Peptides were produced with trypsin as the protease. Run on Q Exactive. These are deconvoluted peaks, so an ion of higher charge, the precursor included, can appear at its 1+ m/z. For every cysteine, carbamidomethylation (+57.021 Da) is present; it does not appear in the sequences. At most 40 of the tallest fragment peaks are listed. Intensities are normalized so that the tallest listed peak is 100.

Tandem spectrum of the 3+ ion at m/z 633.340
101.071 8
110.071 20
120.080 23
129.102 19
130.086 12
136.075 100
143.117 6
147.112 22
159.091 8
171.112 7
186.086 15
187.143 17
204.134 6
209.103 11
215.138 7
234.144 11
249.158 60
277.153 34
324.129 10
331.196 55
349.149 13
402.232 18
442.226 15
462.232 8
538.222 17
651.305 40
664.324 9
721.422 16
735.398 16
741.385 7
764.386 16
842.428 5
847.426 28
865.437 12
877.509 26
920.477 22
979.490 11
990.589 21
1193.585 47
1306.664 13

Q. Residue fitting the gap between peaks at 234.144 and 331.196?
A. The gap amounts to 97.052; the matching residue is proline (P) at residue mass 97.053.

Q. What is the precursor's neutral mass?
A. 1896.998 Da, which is the difference m/z − 1.00728 multiplied by 3.

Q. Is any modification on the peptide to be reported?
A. No reportable modification.

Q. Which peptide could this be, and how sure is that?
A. AHDVDLITIGQYLQPSK
Posterior probability: 99%

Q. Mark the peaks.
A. 101.07 Q immonium | 110.07 H immonium | 129.10 y1-H2O | 130.09 y1-NH3 | 136.08 Y immonium | 143.12 int(IG-CO) | 147.11 y1 | 171.11 int(IG) | 186.09 int(GQ) | 187.14 int(IT-CO) | 209.10 b2 | 215.14 int(IT) | 234.14 y2 | 249.16 int(YL-CO) | 277.15 int(YL) | 324.13 b3 | 331.20 y3 | 349.15 int(GQY) | 442.23 y4-NH3 | 462.23 int(IGQY) | 538.22 b5 | 651.31 b6 | 735.40 y6 | 764.39 b7 | 847.43 b8-H2O | 865.44 b8 | 920.48 y8